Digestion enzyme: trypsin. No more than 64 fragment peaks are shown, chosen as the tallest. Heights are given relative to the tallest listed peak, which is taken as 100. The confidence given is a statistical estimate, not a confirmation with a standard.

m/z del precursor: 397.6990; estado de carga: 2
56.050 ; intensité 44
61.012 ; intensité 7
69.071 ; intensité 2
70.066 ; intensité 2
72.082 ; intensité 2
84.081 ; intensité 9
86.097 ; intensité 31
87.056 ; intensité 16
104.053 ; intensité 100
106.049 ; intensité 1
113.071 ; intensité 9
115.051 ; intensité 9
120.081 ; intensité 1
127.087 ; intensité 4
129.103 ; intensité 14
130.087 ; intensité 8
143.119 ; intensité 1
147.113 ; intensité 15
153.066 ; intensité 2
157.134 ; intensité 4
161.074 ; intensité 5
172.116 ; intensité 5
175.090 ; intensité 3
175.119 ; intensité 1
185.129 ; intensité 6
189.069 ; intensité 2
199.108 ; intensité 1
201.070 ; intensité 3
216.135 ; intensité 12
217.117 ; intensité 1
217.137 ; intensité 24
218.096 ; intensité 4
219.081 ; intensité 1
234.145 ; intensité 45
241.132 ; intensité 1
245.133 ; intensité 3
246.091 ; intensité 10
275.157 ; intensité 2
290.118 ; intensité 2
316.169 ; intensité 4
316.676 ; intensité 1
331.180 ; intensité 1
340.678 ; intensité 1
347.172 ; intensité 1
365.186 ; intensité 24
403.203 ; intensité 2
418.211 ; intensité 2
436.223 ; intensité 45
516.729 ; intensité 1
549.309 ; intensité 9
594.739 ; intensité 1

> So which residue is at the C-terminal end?
That is lysine (K).

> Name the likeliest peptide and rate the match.
GGMIAMSK, 0.99

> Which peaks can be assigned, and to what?
y1 (147.113), y2 (234.145), y3 (365.186), y4 (436.223), y5 (549.309), y5^2 (275.157), y6^2 (340.678), b2 (115.051), b3 (246.091), y1-H2O (129.103), y1-NH3 (130.087), y2-H2O (216.135), y2-NH3 (217.117), y3-H2O (347.172), y4-H2O (418.211), a2 (87.056), a3 (218.096), int IA-CO (157.134), int GM-CO (161.074), int IA (185.129), int GM (189.069), int MS-H2O (201.070), int MI-CO (217.137), int MS (219.081), int MI (245.133), int AMS (290.118), int MIA (316.169), int IAMS (403.203), imm K-NH3 (84.081), imm L/I (86.097), imm M (104.053)